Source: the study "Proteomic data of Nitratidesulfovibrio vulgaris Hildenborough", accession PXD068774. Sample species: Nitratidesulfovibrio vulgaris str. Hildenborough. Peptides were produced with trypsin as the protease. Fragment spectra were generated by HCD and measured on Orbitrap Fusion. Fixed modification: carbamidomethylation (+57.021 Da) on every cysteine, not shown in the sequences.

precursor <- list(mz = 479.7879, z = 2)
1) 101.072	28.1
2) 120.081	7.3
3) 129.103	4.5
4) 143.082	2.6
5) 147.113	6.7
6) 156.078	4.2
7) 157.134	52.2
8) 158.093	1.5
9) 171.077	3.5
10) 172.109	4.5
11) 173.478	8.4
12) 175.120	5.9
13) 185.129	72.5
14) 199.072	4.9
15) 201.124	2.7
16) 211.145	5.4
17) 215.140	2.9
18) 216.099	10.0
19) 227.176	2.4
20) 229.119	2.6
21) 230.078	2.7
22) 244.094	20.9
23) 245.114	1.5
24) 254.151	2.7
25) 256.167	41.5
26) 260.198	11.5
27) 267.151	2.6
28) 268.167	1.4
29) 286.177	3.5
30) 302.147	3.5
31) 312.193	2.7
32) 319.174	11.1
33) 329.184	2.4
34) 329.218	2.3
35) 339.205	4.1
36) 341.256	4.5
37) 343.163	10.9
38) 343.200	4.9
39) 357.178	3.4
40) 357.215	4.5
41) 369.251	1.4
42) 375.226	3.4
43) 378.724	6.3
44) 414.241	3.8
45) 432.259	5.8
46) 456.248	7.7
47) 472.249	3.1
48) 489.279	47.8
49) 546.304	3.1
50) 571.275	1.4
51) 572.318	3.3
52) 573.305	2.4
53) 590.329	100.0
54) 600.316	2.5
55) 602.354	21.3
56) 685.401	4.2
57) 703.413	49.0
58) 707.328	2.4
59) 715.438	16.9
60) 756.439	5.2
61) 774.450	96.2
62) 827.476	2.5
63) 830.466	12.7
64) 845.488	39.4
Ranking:
  LAALTGLGSR | 99%
Precursor mass error: +0.5 ppm; Matched intensity: 71%; Observed mass: 957.561 Da
Peak assignments:
1) 101.072	28.1 <?>
2) 120.081	7.3 <?>
3) 129.103	4.5 <?>
4) 143.082	2.6 <internal AA>
5) 147.113	6.7 <?>
6) 156.078	4.2 <?>
7) 157.134	52.2 <a2>
8) 158.093	1.5 <y1-NH3>
9) 171.077	3.5 <?>
10) 172.109	4.5 <?>
11) 173.478	8.4 <?>
12) 175.120	5.9 <y1>
13) 185.129	72.5 <b2>
14) 199.072	4.9 <?>
15) 201.124	2.7 <?>
16) 211.145	5.4 <?>
17) 215.140	2.9 <internal LT>
18) 216.099	10.0 <?>
19) 227.176	2.4 <?>
20) 229.119	2.6 <?>
21) 230.078	2.7 <?>
22) 244.094	20.9 <?>
23) 245.114	1.5 <?>
24) 254.151	2.7 <?>
25) 256.167	41.5 <b3>
26) 260.198	11.5 <?>
27) 267.151	2.6 <?>
28) 268.167	1.4 <internal ALT-H2O>
29) 286.177	3.5 <internal ALT>
30) 302.147	3.5 <y3-NH3>
31) 312.193	2.7 <?>
32) 319.174	11.1 <y3>
33) 329.184	2.4 <internal TGLG>
34) 329.218	2.3 <?>
35) 339.205	4.1 <?>
36) 341.256	4.5 <a4>
37) 343.163	10.9 <?>
38) 343.200	4.9 <internal ALTG>
39) 357.178	3.4 <?>
40) 357.215	4.5 <internal AALT>
41) 369.251	1.4 <b4>
42) 375.226	3.4 <?>
43) 378.724	6.3 <y8-H2O²⁺>
44) 414.241	3.8 <?>
45) 432.259	5.8 <y4>
46) 456.248	7.7 <?>
47) 472.249	3.1 <y5-NH3>
48) 489.279	47.8 <y5>
49) 546.304	3.1 <?>
50) 571.275	1.4 <?>
51) 572.318	3.3 <y6-H2O>
52) 573.305	2.4 <y6-NH3>
53) 590.329	100.0 <y6>
54) 600.316	2.5 <?>
55) 602.354	21.3 <?>
56) 685.401	4.2 <y7-H2O>
57) 703.413	49.0 <y7>
58) 707.328	2.4 <?>
59) 715.438	16.9 <?>
60) 756.439	5.2 <y8-H2O>
61) 774.450	96.2 <y8>
62) 827.476	2.5 <y9-H2O>
63) 830.466	12.7 <?>
64) 845.488	39.4 <y9>